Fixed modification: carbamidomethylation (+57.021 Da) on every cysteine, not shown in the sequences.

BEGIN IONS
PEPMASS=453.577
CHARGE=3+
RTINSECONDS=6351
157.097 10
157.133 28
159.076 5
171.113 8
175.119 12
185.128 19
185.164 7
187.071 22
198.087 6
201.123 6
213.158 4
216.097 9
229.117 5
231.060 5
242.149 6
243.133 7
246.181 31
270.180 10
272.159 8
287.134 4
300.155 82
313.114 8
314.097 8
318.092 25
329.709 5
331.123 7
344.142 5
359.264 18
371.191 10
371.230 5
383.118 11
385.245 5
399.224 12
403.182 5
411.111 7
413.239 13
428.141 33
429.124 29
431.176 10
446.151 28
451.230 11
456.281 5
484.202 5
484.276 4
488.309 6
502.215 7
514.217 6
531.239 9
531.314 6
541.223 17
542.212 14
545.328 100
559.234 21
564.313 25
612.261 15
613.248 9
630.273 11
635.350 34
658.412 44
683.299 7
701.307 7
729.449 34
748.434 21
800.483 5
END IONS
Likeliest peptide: QSDDLAALGELVK, probability 99%
Formula: C58H99N15O22
Intensity explained: 79%
Neutral mass: 1357.709 Da
Order taken from the database: Q1-S2, V12-K13
Peak identities: 157.133 [LA-28 internal], 159.076 [GE-28 internal], 171.113 [LG internal], 185.128 [LA internal], 185.164 [LV-28 internal], 187.071 [GE internal], 198.087 [b2-18], 201.123 [DL-28 internal], 213.158 [LV internal], 216.097 [b2], 229.117 [DL internal], 231.060 [DD internal], 242.149 [ALG internal], 243.133 [EL internal], 246.181 [y2], 300.155 [DLA internal], 313.114 [b3-18], 314.097 [b3-17], 318.092 [SDD internal], 329.709 [y6(2+)], 331.123 [b3], 344.142 [DDL internal], 359.264 [y3], 371.191 [DLAA internal], 399.224 [GELV internal], 413.239 [LGEL internal], 428.141 [b4-18], 429.124 [b4-17], 431.176 [SDDL internal], 446.151 [b4], 488.309 [y4], 531.239 [a5], 541.223 [b5-18], 542.212 [b5-17], 545.328 [y5], 559.234 [b5], 612.261 [b6-18], 613.248 [b6-17], 630.273 [b6], 658.412 [y6], 683.299 [b7-18], 701.307 [b7], 729.449 [y7], 800.483 [y8]
Another precursor seems to contribute: GVLALFER, 2+, precursor 452.77. Ions: 157.097 [b2], 175.119 [y1], 270.180 [b3], 451.230 [y3], 564.313 [y4], 635.350 [y5], 748.434 [y6]

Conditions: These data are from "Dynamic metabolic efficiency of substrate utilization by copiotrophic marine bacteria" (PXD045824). Organisms in this study: Alteromonas macleodii and Ruegeria pomeroyi DSS-3. Sample details: strain: DSS-3; material: cells; medium: acetate. Protein digestion was performed with trypsin. Instrument of acquisition: Orbitrap Fusion.